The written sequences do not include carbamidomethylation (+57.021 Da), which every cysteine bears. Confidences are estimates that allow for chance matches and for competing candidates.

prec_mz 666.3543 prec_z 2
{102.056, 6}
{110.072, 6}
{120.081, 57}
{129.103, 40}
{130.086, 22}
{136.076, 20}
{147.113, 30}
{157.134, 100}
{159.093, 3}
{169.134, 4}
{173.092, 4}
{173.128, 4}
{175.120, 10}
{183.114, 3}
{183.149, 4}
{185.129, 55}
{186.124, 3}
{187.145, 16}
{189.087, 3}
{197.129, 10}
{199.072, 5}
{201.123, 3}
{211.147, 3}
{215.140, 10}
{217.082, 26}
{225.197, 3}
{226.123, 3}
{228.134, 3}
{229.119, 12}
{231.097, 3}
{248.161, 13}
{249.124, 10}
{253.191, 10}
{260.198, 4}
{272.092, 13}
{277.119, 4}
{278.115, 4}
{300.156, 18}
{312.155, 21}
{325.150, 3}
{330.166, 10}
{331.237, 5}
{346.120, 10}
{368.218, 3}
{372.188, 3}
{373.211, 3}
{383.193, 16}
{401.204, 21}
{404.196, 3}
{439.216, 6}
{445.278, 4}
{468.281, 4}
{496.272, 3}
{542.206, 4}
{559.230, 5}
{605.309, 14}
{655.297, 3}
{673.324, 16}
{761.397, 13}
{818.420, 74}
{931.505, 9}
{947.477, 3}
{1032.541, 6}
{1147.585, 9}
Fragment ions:
m/z 147.11: y1
m/z 260.20: y2
m/z 331.24: y3
m/z 445.28: y4
m/z 605.31: y5
m/z 761.40: y7
m/z 818.42: y8
m/z 931.51: y9
m/z 1147.59: y11
m/z 185.13: b2
m/z 300.16: b3
m/z 401.20: b4
m/z 129.10: y1-H2O
m/z 130.09: y1-NH3
m/z 383.19: b4-H2O
m/z 157.13: a2
m/z 373.21: a4
m/z 187.15: int. TL-CO
m/z 189.09: int. DT-CO
m/z 197.13: int. TL-H2O
m/z 199.07: int. DT-H2O
m/z 201.12: int. LD-CO
m/z 215.14: int. TL
m/z 217.08: int. DT
m/z 228.13: int. LGG
m/z 229.12: int. LD
m/z 312.16: int. LDT-H2O
m/z 330.17: int. LDT
m/z 346.12: int. CNA
Best candidate: ALDTLGGVCNAIK
Assignment confidence: 0.99
Elemental formula: C56H98N16O19S
Error: +1.9 ppm
Bond coverage: 10 of 12
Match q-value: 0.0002
Neutral mass: 1330.694 Da
Residues whose order the peaks leave open: A1-L2, G7-V8

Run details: The material is from Sordaria macrospora. Sample details: material: mycelium, biotin affinity-enriched proteins; medium: Biomalt maize medium. The proteins had been digested by trypsin. Instrument: Q Exactive HF. Processing: isotope clusters collapsed and converted to charge 1; other peaks left as measured.